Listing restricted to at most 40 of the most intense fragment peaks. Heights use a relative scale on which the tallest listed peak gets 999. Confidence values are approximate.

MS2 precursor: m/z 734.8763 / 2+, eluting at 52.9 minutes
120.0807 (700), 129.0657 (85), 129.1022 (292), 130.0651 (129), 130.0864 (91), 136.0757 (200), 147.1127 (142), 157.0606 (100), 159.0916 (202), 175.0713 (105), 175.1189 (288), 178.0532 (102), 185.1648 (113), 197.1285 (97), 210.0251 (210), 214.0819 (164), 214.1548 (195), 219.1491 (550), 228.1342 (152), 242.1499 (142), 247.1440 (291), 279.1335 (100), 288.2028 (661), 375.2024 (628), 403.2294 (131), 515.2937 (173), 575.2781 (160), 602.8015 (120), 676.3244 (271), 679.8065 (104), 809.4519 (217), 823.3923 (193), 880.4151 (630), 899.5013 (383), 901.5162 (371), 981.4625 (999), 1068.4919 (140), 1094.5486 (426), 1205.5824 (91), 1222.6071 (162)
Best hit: FVQITGFTGDDLR
Certainty: 99%
Modifications: none | Calculated mass: 1467.7358 Da | Precursor mass error: +1.5 ppm | Matched intensity: 66% | Cleavages seen: 10 of 12 | Source protein: NACHT, LRR and PYD domains-containing protein 13 (NLRP13, Q86W25) | Species: Homo sapiens | Cleavage: one end was not made by the enzyme
Fragment annotation: F immonium at 120.0807; y1 at 175.1189; QI-CO internal at 214.1548; a2 at 219.1491; VQ internal at 228.1342; QI internal at 242.1499; b2 at 247.1440; y2 at 288.2028; b3 at 375.2024; y3 at 403.2294; y5 at 575.2781; y11-H2O++ at 602.8015; y6 at 676.3244; y7 at 823.3923; y8 at 880.4151; y9 at 981.4625; y10 at 1094.5486; y11-NH3 at 1205.5824; y11 at 1222.6071

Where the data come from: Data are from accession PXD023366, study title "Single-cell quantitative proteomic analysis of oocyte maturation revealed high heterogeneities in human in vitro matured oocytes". Sample source (organism): Homo sapiens. Sample conditions: material: oocyte (single cell); time: metaphase II; treatment: in vivo maturation. The digestion used trypsin. Setup: Q Exactive HF, HCD.